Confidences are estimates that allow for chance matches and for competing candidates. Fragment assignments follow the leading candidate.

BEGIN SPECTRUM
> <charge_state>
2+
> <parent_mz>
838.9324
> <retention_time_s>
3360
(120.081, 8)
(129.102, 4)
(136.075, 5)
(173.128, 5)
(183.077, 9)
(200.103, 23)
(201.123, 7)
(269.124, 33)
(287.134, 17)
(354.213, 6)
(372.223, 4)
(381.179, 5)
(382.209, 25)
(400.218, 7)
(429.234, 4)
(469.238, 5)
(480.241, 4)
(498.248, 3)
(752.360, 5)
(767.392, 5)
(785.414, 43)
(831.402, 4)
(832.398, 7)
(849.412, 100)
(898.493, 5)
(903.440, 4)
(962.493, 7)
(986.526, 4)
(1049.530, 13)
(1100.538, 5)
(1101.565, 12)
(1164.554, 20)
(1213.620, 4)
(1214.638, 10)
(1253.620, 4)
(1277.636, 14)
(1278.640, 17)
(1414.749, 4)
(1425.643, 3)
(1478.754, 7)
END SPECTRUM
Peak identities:
381.18,y3
752.36,y7
849.41,y8
962.49,y9
1049.53,y10
1164.55,y11
1277.64,y12
200.10,b2
287.13,b3
400.22,b4
129.10,y1-H2O
785.41,y8-CH4SO
831.40,y8-H2O
898.49,y9-CH4SO
183.08,b2-NH3
269.12,b3-H2O
382.21,b4-H2O
372.22,a4
173.13,SI-CO internal
201.12,SI internal
429.23,SIID internal
469.24,PGSNL internal
1278.64,y12 M+1
Ranking:
1) AQSIIDSLPGSNLM[+15.9949]SK | very strong, 99%
PTMs: oxidation on M14
Monoisotopic mass: 1675.8451 Da
Intensity explained: 79%
Cleavages seen: 9 of 15
Neutral mass: 1675.850 Da
Residues the ladder does not order: A1-Q2, G10-L13, M14-K16

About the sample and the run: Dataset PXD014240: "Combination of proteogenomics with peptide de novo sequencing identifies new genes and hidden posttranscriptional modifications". The sample comes from Sordaria macrospora. Experimental condition: strain: R19027 (wild type); genotype: wild type; genome: PRJNA391581; material: mycelium; time: 7 days; medium: BMM liquid medium; method: trypsin digestion, pH 8. Proteolysis was carried out with trypsin.